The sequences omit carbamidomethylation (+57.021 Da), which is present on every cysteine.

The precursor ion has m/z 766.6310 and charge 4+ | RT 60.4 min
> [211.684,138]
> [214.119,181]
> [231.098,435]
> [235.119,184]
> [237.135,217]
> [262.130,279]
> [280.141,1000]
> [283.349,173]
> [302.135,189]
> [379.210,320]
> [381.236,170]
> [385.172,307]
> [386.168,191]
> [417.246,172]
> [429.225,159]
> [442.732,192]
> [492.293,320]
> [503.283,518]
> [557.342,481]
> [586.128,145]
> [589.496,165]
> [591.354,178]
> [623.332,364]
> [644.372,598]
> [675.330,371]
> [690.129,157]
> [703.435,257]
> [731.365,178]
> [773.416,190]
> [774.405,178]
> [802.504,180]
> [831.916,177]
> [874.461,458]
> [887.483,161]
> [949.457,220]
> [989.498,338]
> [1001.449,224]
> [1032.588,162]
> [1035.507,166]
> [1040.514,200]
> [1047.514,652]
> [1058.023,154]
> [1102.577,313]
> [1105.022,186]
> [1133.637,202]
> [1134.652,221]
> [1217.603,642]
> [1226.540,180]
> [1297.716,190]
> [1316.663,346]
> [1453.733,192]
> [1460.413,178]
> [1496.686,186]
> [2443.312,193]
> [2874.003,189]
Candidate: AAHVLMPHESTVEHAHVDIDTESPLATR
Estimated confidence: high
PTMs: none
Error: +2.3 ppm
Share of listed intensity explained: 46%
Bonds covered: 14 of 27
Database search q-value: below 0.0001
Protein's organism: Dicentrarchus labrax
Assigned peaks: 557.342 y5+ | 644.372 y6+ | 773.416 y7+ | 874.461 y8+ | 989.498 y9+ | 1102.577 y10+ | 1217.603 y11+ | 1316.663 y12+ | 1453.733 y13+ | 280.141 b3+ | 379.210 b4+ | 492.293 b5+ | 623.332 b6+ | 429.225 b8++ | 262.130 b3-H2O+ | 231.098 TE internal | 235.119 PH internal | 237.135 HV internal

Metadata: Sample organism: Dicentrarchus labrax. Experimental condition: material: liver; time: 85 days of feeding. Proteins were digested with trypsin. MS used: Q Exactive.